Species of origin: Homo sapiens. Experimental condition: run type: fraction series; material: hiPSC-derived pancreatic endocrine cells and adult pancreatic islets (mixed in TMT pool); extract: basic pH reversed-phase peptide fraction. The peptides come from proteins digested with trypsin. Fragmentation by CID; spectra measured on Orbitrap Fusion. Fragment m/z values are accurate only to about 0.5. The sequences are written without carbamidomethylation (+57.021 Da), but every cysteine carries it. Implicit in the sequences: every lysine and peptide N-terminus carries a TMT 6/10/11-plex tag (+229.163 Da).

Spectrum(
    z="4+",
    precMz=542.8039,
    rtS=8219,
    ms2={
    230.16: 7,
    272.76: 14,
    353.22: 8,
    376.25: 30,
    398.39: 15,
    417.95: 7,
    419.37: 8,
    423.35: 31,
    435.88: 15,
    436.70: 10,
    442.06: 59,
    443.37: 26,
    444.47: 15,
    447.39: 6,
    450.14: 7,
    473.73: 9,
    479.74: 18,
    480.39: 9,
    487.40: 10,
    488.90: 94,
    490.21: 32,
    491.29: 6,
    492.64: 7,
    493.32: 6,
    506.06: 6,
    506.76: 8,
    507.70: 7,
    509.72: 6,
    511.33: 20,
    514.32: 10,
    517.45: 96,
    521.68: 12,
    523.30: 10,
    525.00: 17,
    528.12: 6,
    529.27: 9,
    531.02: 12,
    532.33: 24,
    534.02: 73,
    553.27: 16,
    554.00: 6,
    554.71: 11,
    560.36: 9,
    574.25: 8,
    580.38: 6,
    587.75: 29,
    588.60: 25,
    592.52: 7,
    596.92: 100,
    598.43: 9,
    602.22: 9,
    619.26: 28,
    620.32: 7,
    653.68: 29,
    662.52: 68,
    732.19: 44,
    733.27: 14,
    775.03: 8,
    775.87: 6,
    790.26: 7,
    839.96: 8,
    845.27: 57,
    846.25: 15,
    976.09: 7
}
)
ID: LMEEIMSEKENK
Confidence in the match: high
Modifications: only the fixed ones | Formula: C85[13C]12H165N18[15N]3O29S2 | Precursor mass error: +1.3 ppm | Cleavages seen: 7 of 11 | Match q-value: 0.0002 | Species: Homo sapiens | Neutral mass: 2167.186 Da | Order taken from the database: L1-E4, E8-K9
Explained peaks:
y1 +K: 376.25
y2 +N: 490.21
y3 +E: 619.26
y5^2 +EK: 553.27
y6^3 +S: 398.39
y7^2 +M: 662.52
y7^3: 442.06
b4: 732.19
b5 +I: 845.27
b5^2: 423.35
b6^2 +M: 488.90
b7^2 +S: 532.33
b10^2 +EKE: 839.96
y3-NH3: 602.22
b7-H2O^2: 523.30
y8^3 or b6-H2O^2: 479.74
b8-H2O^2 or y6-H2O^2: 587.75
y6^2 or b8^2: 596.92
y2 iso1: 491.29
y3 iso1: 620.32
b4 iso1: 733.27
b5 iso1: 846.25